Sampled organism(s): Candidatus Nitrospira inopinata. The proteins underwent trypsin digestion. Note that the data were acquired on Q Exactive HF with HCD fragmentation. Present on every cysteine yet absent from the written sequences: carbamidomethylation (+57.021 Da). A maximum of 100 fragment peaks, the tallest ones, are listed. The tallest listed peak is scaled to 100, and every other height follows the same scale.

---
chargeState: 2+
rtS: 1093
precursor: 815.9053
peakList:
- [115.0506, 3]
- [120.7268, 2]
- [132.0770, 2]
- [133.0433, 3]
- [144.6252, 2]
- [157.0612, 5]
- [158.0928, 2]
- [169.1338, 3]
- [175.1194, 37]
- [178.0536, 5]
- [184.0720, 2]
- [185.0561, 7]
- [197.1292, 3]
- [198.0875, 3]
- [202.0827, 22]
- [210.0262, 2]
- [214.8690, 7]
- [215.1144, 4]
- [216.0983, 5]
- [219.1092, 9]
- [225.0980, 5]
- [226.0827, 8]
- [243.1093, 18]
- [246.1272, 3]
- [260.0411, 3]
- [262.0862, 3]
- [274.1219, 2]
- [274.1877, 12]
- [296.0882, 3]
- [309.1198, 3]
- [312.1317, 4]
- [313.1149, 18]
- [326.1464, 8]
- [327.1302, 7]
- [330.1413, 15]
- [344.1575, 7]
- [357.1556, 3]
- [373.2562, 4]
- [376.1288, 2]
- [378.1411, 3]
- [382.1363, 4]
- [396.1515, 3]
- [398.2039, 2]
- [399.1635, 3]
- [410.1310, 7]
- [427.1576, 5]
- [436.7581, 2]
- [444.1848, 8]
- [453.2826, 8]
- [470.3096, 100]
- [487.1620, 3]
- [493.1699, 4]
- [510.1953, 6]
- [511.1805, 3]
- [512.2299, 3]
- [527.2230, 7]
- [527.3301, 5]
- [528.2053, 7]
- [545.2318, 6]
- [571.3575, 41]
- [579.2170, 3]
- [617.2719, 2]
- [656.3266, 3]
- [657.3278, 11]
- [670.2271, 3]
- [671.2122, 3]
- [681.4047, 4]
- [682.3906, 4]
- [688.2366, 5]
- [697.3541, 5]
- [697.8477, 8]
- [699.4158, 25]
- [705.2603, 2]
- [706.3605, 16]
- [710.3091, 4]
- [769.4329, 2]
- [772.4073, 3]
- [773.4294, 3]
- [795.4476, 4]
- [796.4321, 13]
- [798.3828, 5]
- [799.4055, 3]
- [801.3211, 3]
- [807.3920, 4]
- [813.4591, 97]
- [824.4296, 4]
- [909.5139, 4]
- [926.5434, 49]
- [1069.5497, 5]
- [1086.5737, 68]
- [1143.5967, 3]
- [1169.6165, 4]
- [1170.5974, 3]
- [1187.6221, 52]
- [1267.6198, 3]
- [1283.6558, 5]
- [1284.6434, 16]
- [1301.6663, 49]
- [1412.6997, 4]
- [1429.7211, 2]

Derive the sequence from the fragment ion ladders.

For the precursor at m/z 815.9053 in charge state 2+, the neutral mass is 1629.796 Da.

y series, C-terminal end first, starting from the mass of water plus a proton (19.018):
y1 175.1194: +156.1016 = R
y2 274.1877: +99.0683 = V
y3 373.2562: +99.0685 = V
y4 470.3096: +97.0534 = P
y5 571.3575: +101.0479 = T
y6 699.4158: +128.0583 = Q
y7 813.4591: +114.0433 = N
y8 926.5434: +113.0843 = L/I
y9 1086.5737: +160.0303 = C(+57.02)
y10 1187.6221: +101.0484 = T
y11 1301.6663: +114.0442 = N
y12 1429.7211: +128.0548 = Q
Whole peptide (MH+) minus the last y ion: 201.08 = maybe N + S; order not shown

Start at 1.007 (a proton) and follow the b series from the N-terminus:
b2 202.0827: +201.0754 = maybe N + S; order not shown
b3 330.1413: +128.0586 = Q
b4 444.1848: +114.0435 = N
b5 545.2318: +101.0470 = T
b6 705.2603: +160.0285 = C(+57.02)

So far the sequence reads <gap 201.0754>QNTCLNQTPVVR, with masses in place of the unread parts. Leu and Ile weigh the same, so both are written L.

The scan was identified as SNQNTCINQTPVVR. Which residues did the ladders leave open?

- SN: calculated 201.075, observed 201.0754
Calculated mass 1629.789 Da; observed 1629.796 Da.

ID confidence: 0.99
Explained peaks:
y1	175.1194
y2	274.1877
y3	373.2562
y4	470.3096
y5	571.3575
y6	699.4158
y7	813.4591
y8	926.5434
y9	1086.5737
y10	1187.6221
y11	1301.6663
y12	1429.7211
b2	202.0827
b3	330.1413
b4	444.1848
b5	545.2318
b6	705.2603
y1-17	158.0928
y4-17	453.2826
y6-18	681.4047
y6-17	682.3906
y7-18	795.4476
y7-17	796.4321
y8-17	909.5139
y9-17	1069.5497
y10-18	1169.6165
y10-17	1170.5974
y11-18	1283.6558
y11-17	1284.6434
y12-17	1412.6997
y12-18^2	706.3605
b2-18	184.0720
b2-17	185.0561
b3-18	312.1317
b3-17	313.1149
b4-17	427.1576
b5-18	527.2230
b5-17	528.2053
b6-17	688.2366
b7-17	801.3211
p-17^2	807.3920
internal PV-28	169.1338
internal PV	197.1292
internal NT-18	198.0875
internal NQ-28	215.1144
internal NT	216.0983
internal NQ	243.1093
internal CI-28	246.1272
internal TC	262.0862
internal CI	274.1219
internal QNT-18	326.1464
internal QNT	344.1575
internal NTC	376.1288
immonium C(cam)	133.0433